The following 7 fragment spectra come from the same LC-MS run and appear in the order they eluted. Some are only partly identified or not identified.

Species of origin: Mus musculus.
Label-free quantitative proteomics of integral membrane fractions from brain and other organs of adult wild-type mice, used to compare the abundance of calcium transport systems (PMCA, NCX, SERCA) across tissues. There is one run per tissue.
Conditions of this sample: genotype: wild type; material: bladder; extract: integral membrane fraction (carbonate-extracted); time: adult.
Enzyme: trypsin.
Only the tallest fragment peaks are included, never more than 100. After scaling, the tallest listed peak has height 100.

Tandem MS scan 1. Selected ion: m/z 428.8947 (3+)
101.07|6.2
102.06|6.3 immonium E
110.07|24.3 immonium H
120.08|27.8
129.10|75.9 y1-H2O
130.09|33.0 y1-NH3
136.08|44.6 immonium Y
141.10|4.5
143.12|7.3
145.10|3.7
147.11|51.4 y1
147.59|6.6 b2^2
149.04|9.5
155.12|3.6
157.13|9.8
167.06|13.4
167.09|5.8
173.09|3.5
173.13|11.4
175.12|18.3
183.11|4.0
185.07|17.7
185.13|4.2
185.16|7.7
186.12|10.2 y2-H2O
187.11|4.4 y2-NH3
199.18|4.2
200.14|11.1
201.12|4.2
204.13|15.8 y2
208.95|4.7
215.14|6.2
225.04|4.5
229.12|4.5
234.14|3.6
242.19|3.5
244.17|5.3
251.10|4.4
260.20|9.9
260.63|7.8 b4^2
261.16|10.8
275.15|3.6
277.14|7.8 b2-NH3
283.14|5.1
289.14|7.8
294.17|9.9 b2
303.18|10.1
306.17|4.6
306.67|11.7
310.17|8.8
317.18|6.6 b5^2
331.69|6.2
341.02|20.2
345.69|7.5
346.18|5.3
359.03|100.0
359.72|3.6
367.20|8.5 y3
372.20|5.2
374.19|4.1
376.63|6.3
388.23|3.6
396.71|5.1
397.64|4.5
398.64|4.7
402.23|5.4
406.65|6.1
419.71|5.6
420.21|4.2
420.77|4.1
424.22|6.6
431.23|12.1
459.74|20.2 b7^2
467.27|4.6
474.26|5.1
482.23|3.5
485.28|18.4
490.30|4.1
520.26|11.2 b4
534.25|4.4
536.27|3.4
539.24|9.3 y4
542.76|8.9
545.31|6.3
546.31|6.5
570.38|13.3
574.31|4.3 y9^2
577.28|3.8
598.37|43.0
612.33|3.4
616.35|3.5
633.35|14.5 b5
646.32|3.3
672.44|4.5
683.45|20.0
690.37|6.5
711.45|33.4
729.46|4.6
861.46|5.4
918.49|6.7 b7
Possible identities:
- HRPELID(cam)YGK - more likely than not

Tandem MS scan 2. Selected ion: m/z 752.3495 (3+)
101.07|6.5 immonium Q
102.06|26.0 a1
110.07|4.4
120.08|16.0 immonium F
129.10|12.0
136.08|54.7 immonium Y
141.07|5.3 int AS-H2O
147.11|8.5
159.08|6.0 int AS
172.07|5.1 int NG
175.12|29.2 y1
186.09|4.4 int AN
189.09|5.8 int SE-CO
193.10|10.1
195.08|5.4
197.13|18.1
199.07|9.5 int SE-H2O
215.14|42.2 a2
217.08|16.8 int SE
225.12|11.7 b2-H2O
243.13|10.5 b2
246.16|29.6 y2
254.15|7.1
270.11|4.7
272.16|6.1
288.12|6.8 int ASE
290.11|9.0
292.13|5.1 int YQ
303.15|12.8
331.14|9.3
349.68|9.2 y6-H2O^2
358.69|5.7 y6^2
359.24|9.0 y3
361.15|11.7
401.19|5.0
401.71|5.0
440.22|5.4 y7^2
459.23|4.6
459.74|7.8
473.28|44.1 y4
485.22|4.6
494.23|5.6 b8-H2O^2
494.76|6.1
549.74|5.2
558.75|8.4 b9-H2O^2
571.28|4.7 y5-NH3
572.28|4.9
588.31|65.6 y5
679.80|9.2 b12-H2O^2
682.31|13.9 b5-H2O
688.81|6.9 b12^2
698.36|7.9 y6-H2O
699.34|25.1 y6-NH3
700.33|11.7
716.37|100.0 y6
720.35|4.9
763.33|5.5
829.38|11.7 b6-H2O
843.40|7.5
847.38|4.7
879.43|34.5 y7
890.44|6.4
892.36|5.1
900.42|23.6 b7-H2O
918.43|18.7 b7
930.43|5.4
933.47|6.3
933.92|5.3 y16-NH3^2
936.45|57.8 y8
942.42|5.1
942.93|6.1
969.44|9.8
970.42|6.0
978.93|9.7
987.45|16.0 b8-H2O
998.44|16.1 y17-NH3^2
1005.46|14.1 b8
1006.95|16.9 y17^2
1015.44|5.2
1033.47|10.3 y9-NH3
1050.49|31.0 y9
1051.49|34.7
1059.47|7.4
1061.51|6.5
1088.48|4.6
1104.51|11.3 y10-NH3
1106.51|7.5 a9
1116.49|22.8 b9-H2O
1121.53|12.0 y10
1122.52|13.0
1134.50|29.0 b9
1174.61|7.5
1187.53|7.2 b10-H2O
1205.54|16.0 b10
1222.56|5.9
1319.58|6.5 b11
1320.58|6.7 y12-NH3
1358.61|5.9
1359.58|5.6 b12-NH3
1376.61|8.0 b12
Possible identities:
- ELED(cam)RFASEANGYQDNIAR - about even
- ELE(cam)DRFASEANGYQDNIAR - less likely
The site of the modification is ambiguous.

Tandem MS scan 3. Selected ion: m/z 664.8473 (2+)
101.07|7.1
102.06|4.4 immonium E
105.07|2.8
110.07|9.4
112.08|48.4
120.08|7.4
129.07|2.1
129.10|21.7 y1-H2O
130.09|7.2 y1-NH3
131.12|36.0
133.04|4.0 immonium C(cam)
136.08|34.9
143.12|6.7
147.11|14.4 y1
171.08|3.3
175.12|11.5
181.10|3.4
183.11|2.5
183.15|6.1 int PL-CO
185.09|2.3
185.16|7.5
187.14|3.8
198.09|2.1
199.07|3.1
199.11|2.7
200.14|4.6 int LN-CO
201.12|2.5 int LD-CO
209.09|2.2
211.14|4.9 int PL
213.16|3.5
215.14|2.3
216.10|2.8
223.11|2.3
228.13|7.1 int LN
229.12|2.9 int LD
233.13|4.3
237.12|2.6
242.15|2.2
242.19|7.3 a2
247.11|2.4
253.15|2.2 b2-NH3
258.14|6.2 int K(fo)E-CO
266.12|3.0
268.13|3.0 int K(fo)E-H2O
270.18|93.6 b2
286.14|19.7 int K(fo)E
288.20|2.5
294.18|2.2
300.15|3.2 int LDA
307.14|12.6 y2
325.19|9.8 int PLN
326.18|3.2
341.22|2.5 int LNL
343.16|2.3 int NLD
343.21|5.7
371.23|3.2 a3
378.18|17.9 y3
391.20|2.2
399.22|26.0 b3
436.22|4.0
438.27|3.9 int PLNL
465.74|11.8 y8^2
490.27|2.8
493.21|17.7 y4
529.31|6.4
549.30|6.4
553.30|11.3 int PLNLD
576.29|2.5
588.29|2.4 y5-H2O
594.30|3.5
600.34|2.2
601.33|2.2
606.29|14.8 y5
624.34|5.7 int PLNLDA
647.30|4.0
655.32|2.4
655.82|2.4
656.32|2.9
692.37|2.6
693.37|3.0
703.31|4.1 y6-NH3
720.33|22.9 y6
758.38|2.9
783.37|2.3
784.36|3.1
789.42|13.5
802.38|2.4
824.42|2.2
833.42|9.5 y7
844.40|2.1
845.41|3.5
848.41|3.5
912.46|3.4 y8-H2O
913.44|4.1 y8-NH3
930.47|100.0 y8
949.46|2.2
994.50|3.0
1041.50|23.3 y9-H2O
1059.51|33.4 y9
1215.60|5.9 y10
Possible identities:
- LK(fo)EPLNLDAC(cam)K - highly likely
Theoretical neutral mass: 1327.6806 Da
Explained intensity: 63%
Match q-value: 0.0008
Source protein: Uroplakin-1b (Upk1b, Q9Z2C6)

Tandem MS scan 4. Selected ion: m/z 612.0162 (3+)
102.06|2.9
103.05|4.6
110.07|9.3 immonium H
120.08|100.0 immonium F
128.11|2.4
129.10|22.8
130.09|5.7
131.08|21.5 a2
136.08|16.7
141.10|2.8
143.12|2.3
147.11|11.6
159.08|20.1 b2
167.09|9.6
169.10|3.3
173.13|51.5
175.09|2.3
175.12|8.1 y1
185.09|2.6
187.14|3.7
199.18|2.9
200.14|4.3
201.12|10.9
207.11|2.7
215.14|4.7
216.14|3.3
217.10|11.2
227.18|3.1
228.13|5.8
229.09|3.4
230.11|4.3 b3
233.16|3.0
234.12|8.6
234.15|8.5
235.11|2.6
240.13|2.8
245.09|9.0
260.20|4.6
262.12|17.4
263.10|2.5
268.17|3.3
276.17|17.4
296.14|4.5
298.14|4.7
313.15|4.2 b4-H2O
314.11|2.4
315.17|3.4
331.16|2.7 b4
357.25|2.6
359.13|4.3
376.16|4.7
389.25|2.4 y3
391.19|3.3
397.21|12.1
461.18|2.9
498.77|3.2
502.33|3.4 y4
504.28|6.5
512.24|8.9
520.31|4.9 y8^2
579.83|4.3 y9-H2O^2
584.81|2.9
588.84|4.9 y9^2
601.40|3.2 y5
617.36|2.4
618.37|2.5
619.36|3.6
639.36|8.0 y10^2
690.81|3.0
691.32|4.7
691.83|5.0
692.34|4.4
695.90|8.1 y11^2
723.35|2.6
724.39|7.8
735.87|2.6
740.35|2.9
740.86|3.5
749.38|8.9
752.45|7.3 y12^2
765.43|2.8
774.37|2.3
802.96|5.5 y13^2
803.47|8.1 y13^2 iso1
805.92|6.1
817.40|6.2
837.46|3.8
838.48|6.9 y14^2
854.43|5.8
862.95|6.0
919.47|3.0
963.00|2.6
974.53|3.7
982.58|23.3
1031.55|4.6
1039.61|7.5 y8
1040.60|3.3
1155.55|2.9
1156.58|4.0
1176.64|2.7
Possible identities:
- SAATLITHPFH(cam)VITLR - about even
- SAATLITH(cam)PFHVITLR - less likely
The site of the modification is ambiguous.

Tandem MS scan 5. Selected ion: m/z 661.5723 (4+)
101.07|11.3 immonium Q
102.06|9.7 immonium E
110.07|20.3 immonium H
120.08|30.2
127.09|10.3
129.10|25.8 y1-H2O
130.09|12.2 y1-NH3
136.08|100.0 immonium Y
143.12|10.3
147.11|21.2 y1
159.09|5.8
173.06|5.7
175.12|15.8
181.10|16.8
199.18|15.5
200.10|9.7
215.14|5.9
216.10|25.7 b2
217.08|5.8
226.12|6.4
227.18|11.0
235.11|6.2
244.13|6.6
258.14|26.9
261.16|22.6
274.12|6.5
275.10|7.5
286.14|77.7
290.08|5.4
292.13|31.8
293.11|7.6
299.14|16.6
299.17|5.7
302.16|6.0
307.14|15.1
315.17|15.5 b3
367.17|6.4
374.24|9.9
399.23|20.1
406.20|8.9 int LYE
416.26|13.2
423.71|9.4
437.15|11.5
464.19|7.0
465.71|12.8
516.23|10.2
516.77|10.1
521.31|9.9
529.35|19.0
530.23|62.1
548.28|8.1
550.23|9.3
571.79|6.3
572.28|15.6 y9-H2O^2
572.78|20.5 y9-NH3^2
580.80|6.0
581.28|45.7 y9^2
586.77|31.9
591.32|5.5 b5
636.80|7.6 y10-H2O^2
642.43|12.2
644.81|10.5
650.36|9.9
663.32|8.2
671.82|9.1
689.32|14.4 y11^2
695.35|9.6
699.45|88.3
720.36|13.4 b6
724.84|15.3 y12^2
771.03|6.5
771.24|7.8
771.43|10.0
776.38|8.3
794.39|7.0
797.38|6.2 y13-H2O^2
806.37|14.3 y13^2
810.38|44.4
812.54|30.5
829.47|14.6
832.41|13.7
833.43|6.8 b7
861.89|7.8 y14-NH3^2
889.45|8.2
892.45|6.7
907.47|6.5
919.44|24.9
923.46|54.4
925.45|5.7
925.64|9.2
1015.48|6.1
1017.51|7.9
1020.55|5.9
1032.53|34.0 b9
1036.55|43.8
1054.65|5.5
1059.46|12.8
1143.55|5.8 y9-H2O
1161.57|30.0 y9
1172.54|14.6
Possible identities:
- TNVLYELAQYASEPSEQEH(cam)LHK - less likely
- TNVLYELAQYASEPSEQEHLH(cam)K - less likely
- TNVLYELAQYASEPSEQE(cam)HLHK - less likely
- TNVLYELAQYASEPSE(cam)QEHLHK - less likely
The site of the modification is ambiguous.

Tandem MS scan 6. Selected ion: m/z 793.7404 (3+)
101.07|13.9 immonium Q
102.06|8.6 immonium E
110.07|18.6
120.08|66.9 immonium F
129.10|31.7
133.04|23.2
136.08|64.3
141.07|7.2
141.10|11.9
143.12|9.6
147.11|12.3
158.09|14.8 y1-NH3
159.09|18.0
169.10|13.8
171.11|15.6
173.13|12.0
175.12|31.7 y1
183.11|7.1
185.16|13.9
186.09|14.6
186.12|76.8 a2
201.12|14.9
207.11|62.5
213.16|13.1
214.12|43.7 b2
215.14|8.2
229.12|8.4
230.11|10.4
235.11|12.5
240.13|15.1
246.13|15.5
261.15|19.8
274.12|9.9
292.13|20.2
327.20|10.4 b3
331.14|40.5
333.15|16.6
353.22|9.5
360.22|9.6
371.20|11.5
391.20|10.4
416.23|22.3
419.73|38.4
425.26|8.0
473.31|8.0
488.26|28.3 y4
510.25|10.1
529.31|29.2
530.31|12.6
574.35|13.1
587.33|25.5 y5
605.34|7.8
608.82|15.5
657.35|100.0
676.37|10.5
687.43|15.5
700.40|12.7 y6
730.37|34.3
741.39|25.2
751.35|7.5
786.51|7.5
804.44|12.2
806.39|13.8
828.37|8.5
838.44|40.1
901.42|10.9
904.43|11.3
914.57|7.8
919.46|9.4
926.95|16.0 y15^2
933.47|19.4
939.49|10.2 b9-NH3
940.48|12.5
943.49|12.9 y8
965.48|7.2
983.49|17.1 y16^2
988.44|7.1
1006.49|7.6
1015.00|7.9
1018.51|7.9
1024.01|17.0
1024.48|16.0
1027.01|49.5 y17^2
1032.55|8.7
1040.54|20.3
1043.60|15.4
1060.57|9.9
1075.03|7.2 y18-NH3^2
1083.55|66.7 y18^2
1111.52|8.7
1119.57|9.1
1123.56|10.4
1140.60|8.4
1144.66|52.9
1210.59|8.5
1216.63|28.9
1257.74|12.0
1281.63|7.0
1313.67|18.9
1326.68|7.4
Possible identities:
- NVLSLTDRGE(cam)FFNELVGQQR - less likely
- NVLSLTD(cam)RGEFFNELVGQQR - less likely
The site of the modification is ambiguous.

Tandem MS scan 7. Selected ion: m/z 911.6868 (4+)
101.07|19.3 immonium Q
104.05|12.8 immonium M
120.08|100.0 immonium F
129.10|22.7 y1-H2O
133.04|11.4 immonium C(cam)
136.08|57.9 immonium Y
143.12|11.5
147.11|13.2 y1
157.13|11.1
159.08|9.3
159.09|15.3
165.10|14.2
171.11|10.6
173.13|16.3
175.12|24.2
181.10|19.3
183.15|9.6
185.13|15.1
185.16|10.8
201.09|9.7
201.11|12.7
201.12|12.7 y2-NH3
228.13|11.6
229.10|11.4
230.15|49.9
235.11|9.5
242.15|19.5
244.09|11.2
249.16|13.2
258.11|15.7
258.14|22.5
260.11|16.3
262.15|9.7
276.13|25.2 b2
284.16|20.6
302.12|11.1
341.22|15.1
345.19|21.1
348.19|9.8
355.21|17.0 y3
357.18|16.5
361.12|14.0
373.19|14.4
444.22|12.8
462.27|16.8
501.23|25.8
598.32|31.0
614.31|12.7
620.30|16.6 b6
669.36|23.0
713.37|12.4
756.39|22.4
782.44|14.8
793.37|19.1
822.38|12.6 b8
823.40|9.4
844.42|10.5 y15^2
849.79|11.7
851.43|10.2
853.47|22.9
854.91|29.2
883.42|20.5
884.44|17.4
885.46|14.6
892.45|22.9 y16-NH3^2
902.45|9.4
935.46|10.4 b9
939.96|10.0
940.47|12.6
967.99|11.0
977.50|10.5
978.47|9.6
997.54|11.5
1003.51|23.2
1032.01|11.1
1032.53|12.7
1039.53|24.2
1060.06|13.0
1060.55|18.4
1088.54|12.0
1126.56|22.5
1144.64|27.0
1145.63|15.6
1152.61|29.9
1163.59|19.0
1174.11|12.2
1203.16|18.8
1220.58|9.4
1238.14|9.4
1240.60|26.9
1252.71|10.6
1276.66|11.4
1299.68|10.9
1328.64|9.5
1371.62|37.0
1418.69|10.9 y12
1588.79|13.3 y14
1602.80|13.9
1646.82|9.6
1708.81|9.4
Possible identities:
- FQSSAVMALQE(cam)AC(cam)EAYLVGLFEDTNLC(cam)AIHAK - less likely
- FQSSAVMALQEAC(cam)E(cam)AYLVGLFEDTNLC(cam)AIHAK - less likely
The site of the modification is ambiguous.